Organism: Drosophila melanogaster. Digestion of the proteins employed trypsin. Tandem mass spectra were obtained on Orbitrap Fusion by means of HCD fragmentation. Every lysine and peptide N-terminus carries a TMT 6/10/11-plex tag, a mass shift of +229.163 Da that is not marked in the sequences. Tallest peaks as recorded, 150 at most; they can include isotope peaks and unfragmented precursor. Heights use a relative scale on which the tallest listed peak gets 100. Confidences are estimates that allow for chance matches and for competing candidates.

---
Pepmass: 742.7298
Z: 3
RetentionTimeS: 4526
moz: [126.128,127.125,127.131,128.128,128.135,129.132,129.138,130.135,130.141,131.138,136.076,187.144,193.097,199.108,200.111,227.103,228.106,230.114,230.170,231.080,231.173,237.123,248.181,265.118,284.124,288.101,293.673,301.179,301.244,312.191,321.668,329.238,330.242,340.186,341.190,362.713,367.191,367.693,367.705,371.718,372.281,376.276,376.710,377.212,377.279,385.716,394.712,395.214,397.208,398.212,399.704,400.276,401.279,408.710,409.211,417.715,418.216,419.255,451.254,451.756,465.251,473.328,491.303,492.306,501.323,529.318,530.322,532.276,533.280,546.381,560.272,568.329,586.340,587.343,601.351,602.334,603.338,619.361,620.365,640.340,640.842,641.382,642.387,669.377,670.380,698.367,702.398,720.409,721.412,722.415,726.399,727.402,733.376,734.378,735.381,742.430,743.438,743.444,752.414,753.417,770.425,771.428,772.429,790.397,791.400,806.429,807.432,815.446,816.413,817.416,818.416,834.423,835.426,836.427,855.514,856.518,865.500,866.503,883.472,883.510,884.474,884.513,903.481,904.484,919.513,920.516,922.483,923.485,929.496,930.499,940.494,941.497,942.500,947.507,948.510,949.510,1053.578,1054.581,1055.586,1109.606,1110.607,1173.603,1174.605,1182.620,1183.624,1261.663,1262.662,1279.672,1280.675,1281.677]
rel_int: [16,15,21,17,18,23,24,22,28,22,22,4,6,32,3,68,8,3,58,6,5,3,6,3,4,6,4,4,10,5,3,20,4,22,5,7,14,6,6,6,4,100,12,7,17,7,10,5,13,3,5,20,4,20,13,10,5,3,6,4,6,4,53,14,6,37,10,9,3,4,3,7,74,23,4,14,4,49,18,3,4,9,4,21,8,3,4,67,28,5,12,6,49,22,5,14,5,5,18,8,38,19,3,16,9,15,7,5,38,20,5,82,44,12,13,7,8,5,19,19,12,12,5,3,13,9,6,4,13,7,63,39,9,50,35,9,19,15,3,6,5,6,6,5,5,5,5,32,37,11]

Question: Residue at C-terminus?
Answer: K, lysine.

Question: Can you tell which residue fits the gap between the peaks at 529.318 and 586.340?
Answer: With a residue mass of 57.021, glycine (G) matches the gap of 57.022.

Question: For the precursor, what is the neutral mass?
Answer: The neutral mass is 2225.168 Da, from (m/z − 1.00728) × 3.

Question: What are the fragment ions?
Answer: 376.28: y1; 491.30: y2; 619.36: y3; 720.41: y4; 883.47: y5; 940.49: y6; 1053.58: y7; 1182.62: y8; 1279.67: y9; 640.34: y9++; 329.24: b1; 400.28: b2; 529.32: b3; 586.34: b4; 733.38: b5; 834.42: b6; 947.51: b7; 1173.60: b9; 601.35: y3-H2O; 602.33: y3-NH3; 301.18: y3-H2O++; 702.40: y4-H2O; 922.48: y6-H2O; 1261.66: y9-H2O; 568.33: b4-H2O; 669.38: b5-CH4SO; 770.43: b6-CH4SO; 816.41: b6-H2O; 883.51: b7-CH4SO; 929.50: b7-H2O; 1109.61: b9-CH4SO; 301.24: a1; 372.28: a2; 501.32: a3; 806.43: a6; 919.51: a7; 199.11: PE-CO internal; 227.10: PE internal; 230.11: TQ internal; 237.12: YT-CO internal; 265.12: YT internal; 312.19: TLP internal; 340.19: LPE internal; 397.21: PELG internal; 560.27: PELGY internal; 136.08: immonium Y; 230.17: intact tag; 126.13: reporter ion; 127.13: reporter ion; 127.13: reporter ion; 128.13: reporter ion; 128.14: reporter ion; 129.13: reporter ion; 129.14: reporter ion; 130.14: reporter ion; 130.14: reporter ion; 131.14: reporter ion; 200.11: PE-CO internal 13C; 228.11: PE internal 13C; 231.17: intact tag 13C; 330.24: b1 13C; 341.19: LPE internal 13C; 377.28: y1 13C; 398.21: PELG internal 13C; 401.28: b2 13C; 492.31: y2 13C; 530.32: b3 13C; 587.34: b4 13C; 603.34: y3-NH3 13C; 620.37: y3 13C; 640.84: y9++ 13C; 670.38: b5-CH4SO 13C; 721.41: y4 13C; 722.42: y4 13C2; 734.38: b5 13C; 735.38: b5 13C2; 771.43: b6-CH4SO 13C; 772.43: b6-CH4SO 13C2; 807.43: a6 13C; 817.42: b6-H2O 13C; 818.42: b6-H2O 13C2; 835.43: b6 13C; 836.43: b6 13C2; 884.47: y5 13C; 884.51: b7-CH4SO 13C; 920.52: a7 13C; 923.49: y6-H2O 13C; 930.50: b7-H2O 13C; 941.50: y6 13C; 942.50: y6 13C2; 948.51: b7 13C; 949.51: b7 13C2; 1054.58: y7 13C; 1055.59: y7 13C2; 1110.61: b9-CH4SO 13C; 1174.61: b9 13C; 1183.62: y8 13C; 1262.66: y9-H2O 13C; 1280.68: y9 13C; 1281.68: y9 13C2

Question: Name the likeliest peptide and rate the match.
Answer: VAEGM[+15.9949]TLPELGYTQDK [near certain]

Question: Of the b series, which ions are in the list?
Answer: b1, b2, b3, b4, b5, b6, b7 and b9.

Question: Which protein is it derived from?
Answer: Pyruvate carboxylase (Pcb, Q0E9E2), residues 353 to 368.